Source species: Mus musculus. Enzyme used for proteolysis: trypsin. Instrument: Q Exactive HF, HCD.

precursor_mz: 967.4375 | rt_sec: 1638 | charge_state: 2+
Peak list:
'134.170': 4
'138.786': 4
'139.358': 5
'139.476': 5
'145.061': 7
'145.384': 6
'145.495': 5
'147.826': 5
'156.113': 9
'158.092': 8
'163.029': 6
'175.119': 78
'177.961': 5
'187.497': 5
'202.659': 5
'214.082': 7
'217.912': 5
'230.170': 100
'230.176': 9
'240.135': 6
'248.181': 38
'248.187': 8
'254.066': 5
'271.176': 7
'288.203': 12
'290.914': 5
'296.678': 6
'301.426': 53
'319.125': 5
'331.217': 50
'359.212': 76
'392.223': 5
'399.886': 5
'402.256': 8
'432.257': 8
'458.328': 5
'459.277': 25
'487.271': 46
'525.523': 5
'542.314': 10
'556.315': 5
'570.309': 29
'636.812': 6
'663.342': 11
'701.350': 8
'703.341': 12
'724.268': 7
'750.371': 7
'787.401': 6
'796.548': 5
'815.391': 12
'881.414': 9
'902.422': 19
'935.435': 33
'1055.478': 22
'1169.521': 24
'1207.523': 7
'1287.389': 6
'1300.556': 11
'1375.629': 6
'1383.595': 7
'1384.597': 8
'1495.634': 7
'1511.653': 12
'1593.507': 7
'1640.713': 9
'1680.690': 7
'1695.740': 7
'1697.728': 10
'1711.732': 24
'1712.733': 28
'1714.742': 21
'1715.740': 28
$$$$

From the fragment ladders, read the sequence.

Precursor neutral mass is 1932.860 Da (m/z 967.4375, charge state 2+).

Beginning at water plus a proton (19.018), read the y ions from the C-terminus:
y1 175.119: +156.101 = R
y2 288.203: +113.084 = L/I
y4 432.257: +144.054 = a gap that could be G + S
y? 663.342: +231.085 = a gap that could be A + C(+57.02)
y? 750.371: +87.029 = S
y? 881.414: +131.043 = M
y? 1055.478: +174.064 = perhaps S + S
y? 1169.521: +114.043 = N
y? 1300.556: +131.035 = M
What is left from the last y ion to MH+: 633.31 = a gap, left open

b ions read from the N-terminal end; the starting point is a proton (1.007):
b1 359.212: +358.205 = E with the terminal +229.16
b2 487.271: +128.059 = Q

The complement of y 1300.556 lies 147.05 from b 487.271: M(+15.99)

That gives [TMT6plex]-EQM[Oxidation]MN[gap 174.064]MS[gap 231.085][gap 144.054]LR; these steps do not settle the rest. L is written for L/I.

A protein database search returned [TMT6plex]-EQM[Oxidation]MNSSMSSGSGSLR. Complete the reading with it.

The gap of 174.064 is SS, calculated 174.064.
The gap of 231.085 is SGS, calculated 231.086.
The gap of 144.054 is GS, calculated 144.053.
Peptide mass: 1932.854 Da (calculated).

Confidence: 0.85
Could also be: [TMT6plex]-EQMM[Oxidation]NSSMSSGSGSLR (prob. 0.15)
Fragment matches (best match): 158.092 (y(1)-NH3), 175.119 (y(1)), 230.170 (tag ion), 271.176 (y(2)-NH3), 288.203 (y(2)), 319.125 (internal-SSGS), 331.217 (a(1)), 359.212 (b(1)), 432.257 (y(4)), 459.277 (a(2)), 487.271 (b(2)), 570.309 (b(3)-CH4SO), 663.342 (y(7)), 701.350 (b(4)-CH4SO), 750.371 (y(8)), 815.391 (b(5)-CH4SO), 881.414 (y(9)), 902.422 (b(6)-CH4SO), 935.435 (precursor-CH4SO²⁺), 1055.478 (y(11)), 1169.521 (y(12)), 1207.523 (b(9)-CH4SO), 1300.556 (y(13)), 1383.595 (y(14)-CH4SO), 1384.597 (y(14)-CH4SO+i), 1495.634 (b(13)-CH4SO), 1511.653 (y(15)-CH4SO), 1695.740 (b(15)-CH4SO)